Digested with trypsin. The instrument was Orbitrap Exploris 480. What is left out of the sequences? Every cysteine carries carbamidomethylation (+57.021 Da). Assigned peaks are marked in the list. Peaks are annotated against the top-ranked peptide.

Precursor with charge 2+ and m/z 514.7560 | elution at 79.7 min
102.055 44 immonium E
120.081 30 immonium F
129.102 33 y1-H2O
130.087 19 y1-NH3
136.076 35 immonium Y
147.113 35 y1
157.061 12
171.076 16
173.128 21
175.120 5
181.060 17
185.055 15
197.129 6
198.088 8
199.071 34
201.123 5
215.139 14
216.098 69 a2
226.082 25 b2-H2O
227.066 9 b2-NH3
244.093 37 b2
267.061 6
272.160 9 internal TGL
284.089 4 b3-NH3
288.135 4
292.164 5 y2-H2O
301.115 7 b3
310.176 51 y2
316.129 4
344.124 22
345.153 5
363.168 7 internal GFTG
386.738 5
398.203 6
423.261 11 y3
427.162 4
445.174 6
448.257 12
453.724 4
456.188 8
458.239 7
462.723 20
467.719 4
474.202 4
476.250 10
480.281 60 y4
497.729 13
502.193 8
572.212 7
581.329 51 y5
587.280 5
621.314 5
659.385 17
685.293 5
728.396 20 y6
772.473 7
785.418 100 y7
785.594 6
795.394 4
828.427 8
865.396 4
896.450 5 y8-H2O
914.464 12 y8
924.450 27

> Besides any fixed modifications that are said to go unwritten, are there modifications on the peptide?
Modifications to report: none.

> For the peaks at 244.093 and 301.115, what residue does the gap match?
A gap of 57.022 fits glycine (G), residue mass 57.021.

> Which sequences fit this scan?
NEGFTGLYK (secure)